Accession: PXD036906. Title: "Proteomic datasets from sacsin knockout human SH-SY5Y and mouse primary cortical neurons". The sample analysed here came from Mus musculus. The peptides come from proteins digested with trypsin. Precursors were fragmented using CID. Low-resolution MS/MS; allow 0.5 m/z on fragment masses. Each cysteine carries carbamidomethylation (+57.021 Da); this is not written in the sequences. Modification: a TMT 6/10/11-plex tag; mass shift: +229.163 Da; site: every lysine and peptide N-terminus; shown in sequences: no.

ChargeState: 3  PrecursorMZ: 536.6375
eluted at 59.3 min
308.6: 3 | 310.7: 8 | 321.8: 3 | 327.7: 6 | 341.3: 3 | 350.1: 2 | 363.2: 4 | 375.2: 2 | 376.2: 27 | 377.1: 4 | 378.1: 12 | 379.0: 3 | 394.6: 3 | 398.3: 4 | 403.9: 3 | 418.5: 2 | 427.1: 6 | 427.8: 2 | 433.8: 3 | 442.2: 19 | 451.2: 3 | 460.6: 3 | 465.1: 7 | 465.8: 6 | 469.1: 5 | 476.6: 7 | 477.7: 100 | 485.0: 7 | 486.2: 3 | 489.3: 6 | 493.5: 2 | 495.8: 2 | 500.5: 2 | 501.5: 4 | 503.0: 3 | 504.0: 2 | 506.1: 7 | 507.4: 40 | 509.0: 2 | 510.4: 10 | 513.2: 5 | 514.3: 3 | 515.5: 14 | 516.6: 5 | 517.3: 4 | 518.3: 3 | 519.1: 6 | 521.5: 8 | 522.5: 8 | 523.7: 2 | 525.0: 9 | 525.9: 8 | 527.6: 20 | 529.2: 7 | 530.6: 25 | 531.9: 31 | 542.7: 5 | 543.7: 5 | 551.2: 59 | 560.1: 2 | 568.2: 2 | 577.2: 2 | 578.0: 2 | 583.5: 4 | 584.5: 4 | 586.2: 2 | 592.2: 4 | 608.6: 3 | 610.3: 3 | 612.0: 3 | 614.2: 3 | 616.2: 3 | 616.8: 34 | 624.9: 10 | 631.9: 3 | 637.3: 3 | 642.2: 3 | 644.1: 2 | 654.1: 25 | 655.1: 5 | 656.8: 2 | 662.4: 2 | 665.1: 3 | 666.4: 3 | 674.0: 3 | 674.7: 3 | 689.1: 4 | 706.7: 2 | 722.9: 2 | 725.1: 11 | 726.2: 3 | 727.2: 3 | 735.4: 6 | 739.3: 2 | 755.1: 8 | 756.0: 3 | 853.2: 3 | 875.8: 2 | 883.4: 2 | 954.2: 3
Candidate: SNPNIQAFMK
How sure: 99%
Monoisotopic mass: 1606.8907 Da; Explained intensity: 51%; Neutral mass: 1606.891 Da; Order not fixed by the main ion series: S1-N4
Peak labels:
- y1, 376.2
- y2, 507.4
- y3, 654.1
- y4, 725.1
- y5, 853.2
- b4, 642.2
- b5, 755.1
- b5++, 378.1
- b6++, 442.2
- b7, 954.2
- b7++, 477.7
- b8++, 551.2
- b9++, 616.8
- precursor-H2O+++, 530.6
- y1 iso1, 377.1
- y3 iso1, 655.1
- y4 iso1, 726.2
- b5 iso1, 756.0